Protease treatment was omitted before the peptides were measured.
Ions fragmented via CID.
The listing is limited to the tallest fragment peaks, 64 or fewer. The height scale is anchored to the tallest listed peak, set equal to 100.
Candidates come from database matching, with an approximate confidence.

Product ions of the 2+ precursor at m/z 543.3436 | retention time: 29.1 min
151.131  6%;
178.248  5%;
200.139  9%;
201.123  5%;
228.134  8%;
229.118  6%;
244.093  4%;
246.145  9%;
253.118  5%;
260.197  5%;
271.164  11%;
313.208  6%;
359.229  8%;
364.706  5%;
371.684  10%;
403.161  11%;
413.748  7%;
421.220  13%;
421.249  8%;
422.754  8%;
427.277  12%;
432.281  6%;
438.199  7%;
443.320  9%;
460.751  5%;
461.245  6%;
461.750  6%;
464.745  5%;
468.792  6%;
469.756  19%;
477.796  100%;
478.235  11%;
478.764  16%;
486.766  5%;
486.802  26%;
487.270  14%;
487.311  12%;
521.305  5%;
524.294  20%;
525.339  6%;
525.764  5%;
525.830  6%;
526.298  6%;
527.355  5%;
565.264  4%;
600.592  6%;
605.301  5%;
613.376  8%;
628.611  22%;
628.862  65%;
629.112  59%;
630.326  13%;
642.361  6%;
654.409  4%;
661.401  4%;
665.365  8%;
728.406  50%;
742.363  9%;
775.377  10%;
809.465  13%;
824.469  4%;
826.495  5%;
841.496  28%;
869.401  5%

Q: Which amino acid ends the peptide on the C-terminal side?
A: Leucine or isoleucine, written L/I.

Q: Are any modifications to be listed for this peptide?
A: No modifications to list.

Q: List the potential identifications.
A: {"RRIDITAKL": "99%"}

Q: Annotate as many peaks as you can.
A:
mz,ion
260.197,y2
271.164,b4²⁺
313.208,b2
413.748,b7²⁺
432.281,y4
468.792,b8-H2O²⁺
477.796,b8²⁺
524.294,b4-NH3
527.355,y5-H2O
654.409,b5
809.465,b7-NH3
826.495,b7

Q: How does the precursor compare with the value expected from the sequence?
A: Expected m/z 543.3431; deviation +0.9 ppm.

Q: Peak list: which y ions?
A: y2 and y4.

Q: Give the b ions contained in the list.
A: b2, b4, b5, b7 and b8.

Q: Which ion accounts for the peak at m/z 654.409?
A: Ion: b5. m/z: 654.409. Corresponds to the first 5 residues (RRIDI), charge 1+.